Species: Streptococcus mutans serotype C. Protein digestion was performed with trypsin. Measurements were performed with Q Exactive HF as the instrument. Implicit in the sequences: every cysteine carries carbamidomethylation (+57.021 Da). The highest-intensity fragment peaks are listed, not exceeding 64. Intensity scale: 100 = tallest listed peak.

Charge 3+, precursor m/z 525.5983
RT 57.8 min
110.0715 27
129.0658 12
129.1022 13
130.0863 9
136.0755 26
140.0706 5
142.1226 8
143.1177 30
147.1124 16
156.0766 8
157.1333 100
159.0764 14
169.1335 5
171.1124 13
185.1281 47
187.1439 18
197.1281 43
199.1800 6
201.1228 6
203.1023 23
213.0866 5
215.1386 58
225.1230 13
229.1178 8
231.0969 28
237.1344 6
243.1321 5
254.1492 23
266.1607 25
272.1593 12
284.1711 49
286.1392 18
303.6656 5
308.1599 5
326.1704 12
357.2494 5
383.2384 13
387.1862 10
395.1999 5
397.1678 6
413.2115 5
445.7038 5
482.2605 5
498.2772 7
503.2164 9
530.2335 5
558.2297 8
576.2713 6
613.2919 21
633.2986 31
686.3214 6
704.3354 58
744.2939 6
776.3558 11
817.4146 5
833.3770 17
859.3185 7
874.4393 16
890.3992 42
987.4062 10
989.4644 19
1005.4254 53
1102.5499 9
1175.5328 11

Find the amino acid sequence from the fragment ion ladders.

Precursor neutral mass is 1573.773 Da (m/z 525.5983, charge state 3+).

From the C-terminus, the y series, with water plus one proton (19.018) as its origin:
y1 147.1124: +128.0946 = K
y2 284.1711: +137.0587 = H
y3 413.2115: +129.0404 = E
y4 576.2713: +163.0598 = Y
y5 633.2986: +57.0273 = G
y6 704.3354: +71.0368 = A
y7 817.4146: +113.0792 = L/I
y8 874.4393: +57.0247 = G
y9 989.4644: +115.0251 = D
y10 1102.5499: +113.0855 = L/I
Final y -> MH+: 472.23 = a gap of unknown composition

What the steps support is <472.23>LDGLAGYEHK; they leave the rest open. Leu and Ile weigh the same, so both are written L.

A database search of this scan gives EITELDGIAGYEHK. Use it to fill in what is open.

472.23 = EITE (calculated 472.217)
Whole peptide: calculated 1573.762 Da, measured 1573.773.

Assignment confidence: high, 90%
Peak identities: 110.0715 Imm-H; 129.1022 y1-H2O; 130.0863 y1-NH3; 136.0755 Imm-Y; 147.1124 y1; 215.1386 a2; 225.1230 b2-H2O; 243.1321 b2; 266.1607 y2-H2O; 284.1711 y2; 286.1392 int LDG; 326.1704 b3-H2O; 395.1999 y3-H2O; 413.2115 y3; 576.2713 y4; 633.2986 y5; 686.3214 y6-H2O; 704.3354 y6; 817.4146 y7; 874.4393 y8; 989.4644 y9; 1102.5499 y10